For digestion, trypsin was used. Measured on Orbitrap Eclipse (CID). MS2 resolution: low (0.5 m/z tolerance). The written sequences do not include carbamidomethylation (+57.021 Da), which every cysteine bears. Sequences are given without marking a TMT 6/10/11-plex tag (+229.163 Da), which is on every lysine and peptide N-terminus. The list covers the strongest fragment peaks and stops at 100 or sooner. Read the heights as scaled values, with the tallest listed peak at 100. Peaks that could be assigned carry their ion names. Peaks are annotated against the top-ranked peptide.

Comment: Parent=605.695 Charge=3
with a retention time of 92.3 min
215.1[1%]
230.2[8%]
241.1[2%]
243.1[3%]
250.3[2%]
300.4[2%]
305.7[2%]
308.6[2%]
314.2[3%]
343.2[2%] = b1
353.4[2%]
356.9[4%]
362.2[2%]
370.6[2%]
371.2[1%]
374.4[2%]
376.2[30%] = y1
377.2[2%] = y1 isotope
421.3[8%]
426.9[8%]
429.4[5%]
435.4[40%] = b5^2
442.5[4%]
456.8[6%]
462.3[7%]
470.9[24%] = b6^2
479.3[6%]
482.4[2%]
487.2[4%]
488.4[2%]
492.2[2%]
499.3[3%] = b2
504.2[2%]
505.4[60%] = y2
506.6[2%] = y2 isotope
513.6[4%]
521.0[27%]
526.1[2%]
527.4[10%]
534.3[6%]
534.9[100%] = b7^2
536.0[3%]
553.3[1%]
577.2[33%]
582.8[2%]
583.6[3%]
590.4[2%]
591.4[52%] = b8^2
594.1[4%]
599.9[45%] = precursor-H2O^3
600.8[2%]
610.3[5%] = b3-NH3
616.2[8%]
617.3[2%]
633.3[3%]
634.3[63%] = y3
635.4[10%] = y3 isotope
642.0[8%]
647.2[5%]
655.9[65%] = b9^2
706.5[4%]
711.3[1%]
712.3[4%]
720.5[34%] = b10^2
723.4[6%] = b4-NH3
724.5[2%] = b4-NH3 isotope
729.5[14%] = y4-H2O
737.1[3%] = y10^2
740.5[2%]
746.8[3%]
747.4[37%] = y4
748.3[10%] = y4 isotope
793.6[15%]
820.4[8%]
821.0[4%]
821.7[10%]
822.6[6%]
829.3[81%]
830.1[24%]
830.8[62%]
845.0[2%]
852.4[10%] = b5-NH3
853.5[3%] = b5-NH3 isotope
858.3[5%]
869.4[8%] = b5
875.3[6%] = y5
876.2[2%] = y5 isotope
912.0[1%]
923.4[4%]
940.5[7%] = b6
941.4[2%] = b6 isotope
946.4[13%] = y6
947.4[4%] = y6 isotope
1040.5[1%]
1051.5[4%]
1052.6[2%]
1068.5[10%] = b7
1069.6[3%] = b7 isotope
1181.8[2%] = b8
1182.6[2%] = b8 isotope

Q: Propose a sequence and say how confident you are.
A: LRQLEAQLEEK
Conf.: confident, 99%

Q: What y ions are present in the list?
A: y1, y2, y3, y4, y5, y6 and y10.

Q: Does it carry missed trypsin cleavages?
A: 1 missed: after R2.

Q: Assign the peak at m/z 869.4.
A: Assignment for m/z 869.4: b5, i.e. the first 5 residues (LRQLE), charge 1+.